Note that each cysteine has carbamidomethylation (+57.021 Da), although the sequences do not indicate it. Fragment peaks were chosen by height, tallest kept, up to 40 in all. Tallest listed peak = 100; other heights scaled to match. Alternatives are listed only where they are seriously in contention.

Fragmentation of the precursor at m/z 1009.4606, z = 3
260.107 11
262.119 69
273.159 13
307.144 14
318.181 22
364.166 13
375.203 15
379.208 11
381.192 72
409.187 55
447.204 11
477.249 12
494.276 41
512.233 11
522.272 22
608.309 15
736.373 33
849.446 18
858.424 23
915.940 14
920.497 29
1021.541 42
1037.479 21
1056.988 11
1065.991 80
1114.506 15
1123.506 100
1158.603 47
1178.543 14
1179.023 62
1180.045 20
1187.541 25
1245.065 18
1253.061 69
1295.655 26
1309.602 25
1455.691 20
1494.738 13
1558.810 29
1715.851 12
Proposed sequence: GFGFIMQDGGGEDLFCHHTAIQTQGFR, probability 0.99
PTMs: only the fixed ones
Elemental formula: C133H192N38O40S2
Calculated monoisotopic mass: 3025.3599 Da
Mass error: +0.0 ppm
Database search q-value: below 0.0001
Interpreted peaks:
y3 +GFR: 379.208
y5 +TQ: 608.309
y6 +Q: 736.373
y8 +AI: 920.497
y9 +T: 1021.541
y10 +H: 1158.603
y11 +H: 1295.655
y12 +C: 1455.691
y14 +LF: 1715.851
y14++: 858.424
y15++ +D: 915.940
y18++ +GGE: 1037.479
y19++ +G: 1065.991
y20++ +D: 1123.506
y21++ +Q: 1187.541
y22++ +M: 1253.061
y23++ +I: 1309.602
b3 +GFG: 262.119
b4 +F: 409.187
b5 +I: 522.272
y19-H2O++: 1056.988
y20-H2O++: 1114.506
y21-H2O++: 1178.543
y21-NH3++: 1179.023
a4: 381.192
a5: 494.276
MQ internal: 260.107
GFI internal: 318.181

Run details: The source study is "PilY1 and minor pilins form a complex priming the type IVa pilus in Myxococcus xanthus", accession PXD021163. Species of origin: Myxococcus xanthus DK 1622. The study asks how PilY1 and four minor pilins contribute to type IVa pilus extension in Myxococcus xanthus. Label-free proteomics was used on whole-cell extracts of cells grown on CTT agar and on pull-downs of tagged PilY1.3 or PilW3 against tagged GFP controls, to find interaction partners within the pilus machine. Conditions of this sample: strain: DK1622 derivative. Proteins were proteolysed with trypsin. MS instrument: Q Exactive.